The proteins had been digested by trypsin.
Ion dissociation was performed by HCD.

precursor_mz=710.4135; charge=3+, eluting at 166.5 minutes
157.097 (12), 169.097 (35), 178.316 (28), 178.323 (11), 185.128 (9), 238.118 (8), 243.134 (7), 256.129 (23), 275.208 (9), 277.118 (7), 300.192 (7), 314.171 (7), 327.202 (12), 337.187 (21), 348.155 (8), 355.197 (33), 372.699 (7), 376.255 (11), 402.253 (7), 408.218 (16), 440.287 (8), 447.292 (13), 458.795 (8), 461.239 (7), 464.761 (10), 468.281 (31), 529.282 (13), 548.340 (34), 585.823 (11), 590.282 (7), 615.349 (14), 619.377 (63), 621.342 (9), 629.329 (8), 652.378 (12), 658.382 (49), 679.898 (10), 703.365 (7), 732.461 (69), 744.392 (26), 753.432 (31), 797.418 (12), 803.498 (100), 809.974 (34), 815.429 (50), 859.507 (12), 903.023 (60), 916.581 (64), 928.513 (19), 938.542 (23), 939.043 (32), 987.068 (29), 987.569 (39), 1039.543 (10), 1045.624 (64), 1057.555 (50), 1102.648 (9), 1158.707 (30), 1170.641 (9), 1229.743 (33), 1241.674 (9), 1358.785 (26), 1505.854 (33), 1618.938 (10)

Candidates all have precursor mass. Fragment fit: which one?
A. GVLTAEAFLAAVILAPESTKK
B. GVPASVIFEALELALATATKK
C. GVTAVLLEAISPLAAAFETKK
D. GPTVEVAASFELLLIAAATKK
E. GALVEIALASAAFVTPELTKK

Pick B, GVPASVIFEALELALATATKK. Match counts for b and y ions: 4 for A, 24 for B, 5 for C, 5 for D and 2 for E.

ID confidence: near certain, 99%
Fragment annotation: 157.097 (b2) | 169.097 (int PA) | 185.128 (int AL) | 238.118 (int PAS-H2O) | 243.134 (int LE) | 256.129 (int PAS) | 275.208 (y2) | 277.118 (int FE) | 300.192 (int SVI) | 314.171 (int EAL) | 348.155 (int FEA) | 355.197 (int VPAS) | 376.255 (y3) | 402.253 (y8^2) | 447.292 (y4) | 458.795 (y9^2) | 461.239 (int IFEA) | 468.281 (int PASVI) | 548.340 (y5) | 615.349 (int PASVIF) | 619.377 (y6) | 658.382 (y19^3) | 679.898 (y13^2) | 732.461 (y7) | 753.432 (y14^2) | 803.498 (y8) | 809.974 (y15^2) | 859.507 (y16^2) | 903.023 (y17^2) | 916.581 (y9) | 938.542 (y18^2) | 939.043 (y18^2 M+1) | 987.068 (y19^2) | 987.569 (y19^2 M+1) | 1045.624 (y10) | 1158.707 (y11) | 1229.743 (y12) | 1358.785 (y13) | 1505.854 (y14) | 1618.938 (y15)